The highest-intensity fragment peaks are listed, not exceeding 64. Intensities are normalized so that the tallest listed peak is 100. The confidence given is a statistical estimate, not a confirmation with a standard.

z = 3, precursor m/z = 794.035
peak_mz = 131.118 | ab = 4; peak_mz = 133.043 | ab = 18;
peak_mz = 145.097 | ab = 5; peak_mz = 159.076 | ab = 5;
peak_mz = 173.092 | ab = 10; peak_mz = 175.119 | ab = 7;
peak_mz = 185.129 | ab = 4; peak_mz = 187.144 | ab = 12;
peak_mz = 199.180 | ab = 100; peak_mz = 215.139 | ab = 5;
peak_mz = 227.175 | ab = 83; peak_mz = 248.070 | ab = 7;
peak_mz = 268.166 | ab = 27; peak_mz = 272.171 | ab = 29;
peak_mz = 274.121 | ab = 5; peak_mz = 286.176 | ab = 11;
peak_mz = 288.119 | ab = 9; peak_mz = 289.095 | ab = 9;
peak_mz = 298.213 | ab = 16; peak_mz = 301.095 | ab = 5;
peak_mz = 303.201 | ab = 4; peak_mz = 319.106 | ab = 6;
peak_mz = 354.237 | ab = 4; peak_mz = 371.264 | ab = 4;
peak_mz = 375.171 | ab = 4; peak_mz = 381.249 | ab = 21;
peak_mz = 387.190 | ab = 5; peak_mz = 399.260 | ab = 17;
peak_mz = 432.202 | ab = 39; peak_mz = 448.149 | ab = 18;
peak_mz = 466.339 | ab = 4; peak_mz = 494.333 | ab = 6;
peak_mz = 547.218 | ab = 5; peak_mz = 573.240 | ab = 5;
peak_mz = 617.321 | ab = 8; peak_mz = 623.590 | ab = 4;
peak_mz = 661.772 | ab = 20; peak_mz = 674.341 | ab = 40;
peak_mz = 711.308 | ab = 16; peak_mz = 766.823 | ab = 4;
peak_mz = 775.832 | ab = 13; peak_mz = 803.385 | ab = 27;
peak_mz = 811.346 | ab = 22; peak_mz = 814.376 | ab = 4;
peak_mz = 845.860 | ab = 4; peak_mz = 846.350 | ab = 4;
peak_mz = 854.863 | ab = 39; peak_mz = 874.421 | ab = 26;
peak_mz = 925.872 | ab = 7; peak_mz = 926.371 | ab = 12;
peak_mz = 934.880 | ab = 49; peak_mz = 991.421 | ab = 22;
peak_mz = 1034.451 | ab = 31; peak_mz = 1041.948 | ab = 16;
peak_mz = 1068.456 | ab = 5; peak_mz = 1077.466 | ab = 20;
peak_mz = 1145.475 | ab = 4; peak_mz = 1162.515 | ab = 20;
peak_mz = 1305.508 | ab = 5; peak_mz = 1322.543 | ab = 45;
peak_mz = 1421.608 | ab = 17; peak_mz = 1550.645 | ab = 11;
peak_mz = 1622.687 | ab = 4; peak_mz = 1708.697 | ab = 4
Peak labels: y_1 +R = 175.119 | y_2 +P = 272.171 | y_3 +C[Carbamidomethyl] = 432.202 | y_4 +K[Carbamidomethyl] = 617.321 | y_5 +G = 674.341 | y_6 +E = 803.385 | y_7 +A = 874.421 | y_8 +C[Carbamidomethyl] = 1034.451 | y_9 +Q = 1162.515 | y_10 +C[Carbamidomethyl] = 1322.543 | y_10 2+ = 661.772 | y_11 +V = 1421.608 | y_11 2+ = 711.308 | y_12 +E = 1550.645 | y_12 2+ = 775.832 | y_13 2+ +A = 811.346 | y_14 2+ +S = 854.863 | y_15 2+ +C[Carbamidomethyl] = 934.880 | y_16 2+ +L = 991.421 | y_17 2+ +T = 1041.948 | y_18 2+ +A = 1077.466 | b_2 +LL = 227.175 | b_3 +A = 298.213 | b_4 +T = 399.260 | y_9-NH3 = 1145.475 | y_9-NH3 2+ = 573.240 | y_10-NH3 = 1305.508 | y_12-H2O 2+ = 766.823 | y_14-H2O 2+ = 845.860 | y_14-NH3 2+ = 846.350 | y_15-H2O 2+ = 925.872 | y_15-NH3 2+ = 926.371 | y_18-H2O 2+ = 1068.456 | b_4-H2O = 381.249 | b_5-H2O = 494.333 | a_2 = 199.180 | a_4 = 371.264 | internal AT-CO = 145.097 | internal SA = 159.076 | internal AT = 173.092 | internal LA = 185.129 | internal TL-CO = 187.144 | internal TL = 215.139 | internal C[Carbamidomethyl]S = 248.070 | internal LAT-H2O = 268.166 | internal LC[Carbamidomethyl] = 274.121 | internal LAT = 286.176 | internal SAE = 288.119 | internal C[Carbamidomethyl]Q = 289.095 | internal C[Carbamidomethyl]SA-H2O = 301.095 | internal C[Carbamidomethyl]SA = 319.106 | internal TLC[Carbamidomethyl] = 375.171 | internal SAEV = 387.190 | internal C[Carbamidomethyl]SAE = 448.149 | imm(C(cam)) = 133.043
Best match: LLATLC[Carbamidomethyl]SAEVC[Carbamidomethyl]QC[Carbamidomethyl]AEGK[Carbamidomethyl]C[Carbamidomethyl]PR - 90%
PTMs: carbamidomethylation on C6, carbamidomethylation on C11, carbamidomethylation on C13, carbamidomethylation on K17 and carbamidomethylation on C18
Matched intensity: 96%
Bond coverage: 18 of 19
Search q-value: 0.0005

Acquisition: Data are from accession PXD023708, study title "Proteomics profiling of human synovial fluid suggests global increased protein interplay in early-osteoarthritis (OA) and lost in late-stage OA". Source species: Homo sapiens. Protein cleavage by trypsin. Fragmentation by HCD; spectra measured on Q Exactive HF-X.